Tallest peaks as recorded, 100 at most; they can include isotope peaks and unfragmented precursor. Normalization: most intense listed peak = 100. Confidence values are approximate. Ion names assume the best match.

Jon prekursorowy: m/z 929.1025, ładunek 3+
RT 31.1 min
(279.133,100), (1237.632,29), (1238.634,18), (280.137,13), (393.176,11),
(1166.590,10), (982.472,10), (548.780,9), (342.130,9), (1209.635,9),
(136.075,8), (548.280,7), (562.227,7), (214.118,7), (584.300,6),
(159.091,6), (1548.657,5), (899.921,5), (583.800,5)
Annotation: {"136.075": "Y immonium", "159.091": "W immonium", "214.118": "internal-NV", "279.133": "y2", "280.137": "y2 13C", "342.130": "internal-PDE", "393.176": "y3", "548.280": "b9++", "548.780": "b9++ 13C", "583.800": "b10++", "584.300": "b10++ 13C", "899.921": "b16++", "982.472": "b8", "1166.590": "b10", "1209.635": "a11", "1237.632": "b11", "1238.634": "b11 13C", "1548.657": "y13"}
Peptide: ERPPTTWNLAAPDEYGFYANVNPY (90%)
Modified residues: none; Formula: C129H177N31O39; Theoretical neutral mass: 2784.2820 Da; Precursor mass error: +1.3 ppm; Explained intensity: 97%; Cleavages seen: 7 of 23; Protein match: Protein-methionine-sulfoxide reductase catalytic subunit MsrP (msrP, P76342); Species: Escherichia coli; Neutral mass: 2784.286 Da; Cleavage: one end was not made by the enzyme; Order taken from the database: E1-N8, P12-G16, F17-V21, P23-Y24

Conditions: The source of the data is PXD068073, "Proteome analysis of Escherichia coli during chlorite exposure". Sample: Escherichia coli. Digestion of the proteins employed trypsin. Instrument: Orbitrap Astral.